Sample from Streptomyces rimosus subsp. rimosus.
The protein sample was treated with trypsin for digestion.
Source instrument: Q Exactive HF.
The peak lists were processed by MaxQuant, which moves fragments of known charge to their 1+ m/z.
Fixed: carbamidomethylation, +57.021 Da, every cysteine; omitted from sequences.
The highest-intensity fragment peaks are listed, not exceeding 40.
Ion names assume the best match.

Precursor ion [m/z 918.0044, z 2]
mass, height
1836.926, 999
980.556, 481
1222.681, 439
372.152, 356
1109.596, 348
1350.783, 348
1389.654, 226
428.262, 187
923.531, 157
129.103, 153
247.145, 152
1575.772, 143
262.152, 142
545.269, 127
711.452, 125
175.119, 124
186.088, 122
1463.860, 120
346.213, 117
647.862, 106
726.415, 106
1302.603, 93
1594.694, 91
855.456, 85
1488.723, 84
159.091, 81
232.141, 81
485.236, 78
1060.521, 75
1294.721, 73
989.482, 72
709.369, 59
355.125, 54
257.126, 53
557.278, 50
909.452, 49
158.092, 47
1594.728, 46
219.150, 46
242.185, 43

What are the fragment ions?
{"158.092": "a2", "175.119": "y1", "186.088": "b2", "242.185": "internal-IK", "257.126": "b3", "355.125": "b4-NH3", "372.152": "b4", "428.262": "y4", "485.236": "b5", "711.452": "y7", "726.415": "b7", "855.456": "b8", "923.531": "y9", "980.556": "y10", "1109.596": "y11", "1222.681": "y12", "1350.783": "y13", "1463.860": "y14"}

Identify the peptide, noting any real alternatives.
1) NAADIKLEGPDVALPGVR, probability 99%

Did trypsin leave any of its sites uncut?
1 left uncut: after K6.

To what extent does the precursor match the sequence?
That is an error of -0.3 ppm, since the calculated m/z is 918.0047.